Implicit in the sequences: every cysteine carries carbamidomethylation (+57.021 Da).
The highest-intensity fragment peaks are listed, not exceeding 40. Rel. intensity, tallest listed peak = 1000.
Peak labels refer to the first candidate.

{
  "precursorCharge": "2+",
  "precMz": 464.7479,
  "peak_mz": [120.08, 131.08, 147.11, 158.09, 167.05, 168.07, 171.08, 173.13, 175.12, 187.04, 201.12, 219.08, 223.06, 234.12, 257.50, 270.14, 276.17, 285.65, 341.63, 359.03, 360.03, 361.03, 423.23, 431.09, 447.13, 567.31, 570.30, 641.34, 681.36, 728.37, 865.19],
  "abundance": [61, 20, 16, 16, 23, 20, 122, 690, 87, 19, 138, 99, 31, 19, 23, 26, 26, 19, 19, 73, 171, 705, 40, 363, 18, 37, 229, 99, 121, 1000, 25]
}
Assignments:
m/z 175.12: y1 +R
m/z 276.17: y2 +T
m/z 423.23: y3 +F
m/z 570.30: y4 +F
m/z 285.65: y4++
m/z 641.34: y5 +A
m/z 728.37: y6 +S
m/z 201.12: b2 +SL
m/z 158.09: y1-NH3
m/z 270.14: b3-H2O
m/z 173.13: a2
m/z 120.08: Imm-F
Proposed sequence: SLSAFFTR (confident, 99%)
Mods: none; Chemical formula: C43H65N11O12; Share of listed intensity explained: 56%; Bonds covered: 6 of 7; Protein: Phosphatidylserine decarboxylase proenzyme, mitochondrial (LOC113509045, A0A7E5X5Q1); Position in protein: 143-150; Taxon: Trichoplusia ni; Observed mass: 927.481 Da; Order not shown by the fragments: S1-L2

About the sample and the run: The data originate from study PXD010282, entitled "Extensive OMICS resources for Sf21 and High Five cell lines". Organisms in this study: Spodoptera frugiperda and Trichoplusia ni. enzyme=trypsin. Fragment peaks have been charge-reduced to 1+ wherever their charge could be determined.